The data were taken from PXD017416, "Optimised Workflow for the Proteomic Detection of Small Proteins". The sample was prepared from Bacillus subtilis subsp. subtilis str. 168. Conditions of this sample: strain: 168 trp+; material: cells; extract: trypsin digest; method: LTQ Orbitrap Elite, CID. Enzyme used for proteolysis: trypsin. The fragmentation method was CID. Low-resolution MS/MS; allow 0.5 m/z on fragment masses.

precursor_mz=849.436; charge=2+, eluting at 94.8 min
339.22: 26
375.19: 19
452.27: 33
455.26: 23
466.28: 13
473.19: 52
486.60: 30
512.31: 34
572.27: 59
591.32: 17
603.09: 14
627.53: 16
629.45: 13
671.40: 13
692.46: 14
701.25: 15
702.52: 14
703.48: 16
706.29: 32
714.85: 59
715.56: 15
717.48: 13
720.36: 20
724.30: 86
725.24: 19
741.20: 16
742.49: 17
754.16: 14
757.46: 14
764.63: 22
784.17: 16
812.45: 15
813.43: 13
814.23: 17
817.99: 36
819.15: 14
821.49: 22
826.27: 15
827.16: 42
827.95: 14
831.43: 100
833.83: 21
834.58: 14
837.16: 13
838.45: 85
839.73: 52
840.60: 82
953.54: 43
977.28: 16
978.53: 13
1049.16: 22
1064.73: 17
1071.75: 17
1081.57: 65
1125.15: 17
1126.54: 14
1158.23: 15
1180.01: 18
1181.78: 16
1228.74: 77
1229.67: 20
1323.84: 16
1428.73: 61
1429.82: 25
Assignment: [Carbamidomethyl]-LVSLFQDNPDHSIR - fairly confident
Intensity explained: 44%; Cleavages seen: 10 of 13; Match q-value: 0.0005; Protein match: Uncharacterized sugar epimerase YhfK (yhfK, O07609); Order not shown by the fragments: P9-D10, S12-R14
Peak annotations: 375.19 -> y3 | 512.31 -> y4 | 724.30 -> y6 | 838.45 -> y7 | 953.54 -> y8 | 1081.57 -> y9 | 1228.74 -> y10 | 671.40 -> y11^2 | 1428.73 -> y12 | 714.85 -> y12^2 | 764.63 -> y13^2 | 339.22 -> b3-H2O | 452.27 -> b4-H2O | 717.48 -> a6 | 840.60 -> parent-H2O^2 | 725.24 -> y6 isotope | 1229.67 -> y10 isotope | 1429.82 -> y12 isotope